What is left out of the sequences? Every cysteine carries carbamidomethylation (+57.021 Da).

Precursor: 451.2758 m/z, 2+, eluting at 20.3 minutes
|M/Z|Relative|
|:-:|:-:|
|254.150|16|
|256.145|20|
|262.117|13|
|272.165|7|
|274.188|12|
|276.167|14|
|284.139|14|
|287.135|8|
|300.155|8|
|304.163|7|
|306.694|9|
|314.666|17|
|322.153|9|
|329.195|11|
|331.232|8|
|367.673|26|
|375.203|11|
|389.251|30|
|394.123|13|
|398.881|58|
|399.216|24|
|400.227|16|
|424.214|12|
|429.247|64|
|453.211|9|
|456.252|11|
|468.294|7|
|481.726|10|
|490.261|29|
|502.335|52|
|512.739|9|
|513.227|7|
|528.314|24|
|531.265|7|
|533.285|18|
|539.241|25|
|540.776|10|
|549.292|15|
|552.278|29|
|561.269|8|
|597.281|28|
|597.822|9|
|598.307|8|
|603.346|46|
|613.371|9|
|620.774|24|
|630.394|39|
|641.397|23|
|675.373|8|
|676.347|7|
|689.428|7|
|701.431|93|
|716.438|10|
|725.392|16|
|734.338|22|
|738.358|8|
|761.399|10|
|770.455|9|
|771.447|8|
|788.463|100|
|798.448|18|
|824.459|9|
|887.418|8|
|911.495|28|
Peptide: LSAQLLTR, near certain, 99%
Modified residues: none | Chemical formula: C39H72N12O12 | Theoretical neutral mass: 900.5393 Da | Precursor error: -2.5 ppm | Intensity explained: 30% | From protein: Polyketide synthase type I (MXAN_4530, Q1D3S5) | Taxon: Myxococcus xanthus | Residues the ladder does not order: T7-R8
Annotated peaks: 276.167 y2+ | 389.251 y3+ | 502.335 y4+ | 630.394 y5+ | 701.431 y6+ | 788.463 y7+ | 613.371 y5-NH3+ | 306.694 y5-H2O++ | 770.455 y7-H2O+ | 254.150 b3-H2O+ | 287.135 SAQ internal
Further peaks fit a co-eluting peptide: ASPWSVEQHLAK (3+, m/z 451.57): 331.232 y3+ | 468.294 y4+ | 725.392 y6+ | 824.459 y7+ | 911.495 y8+

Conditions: The sample derives from Myxococcus xanthus DK 1622. Sample conditions: strain: DK1622 background; material: cells. Cleavage enzyme: trypsin. Mass spectrometer: Orbitrap Exploris 480. Fragmentation method: HCD.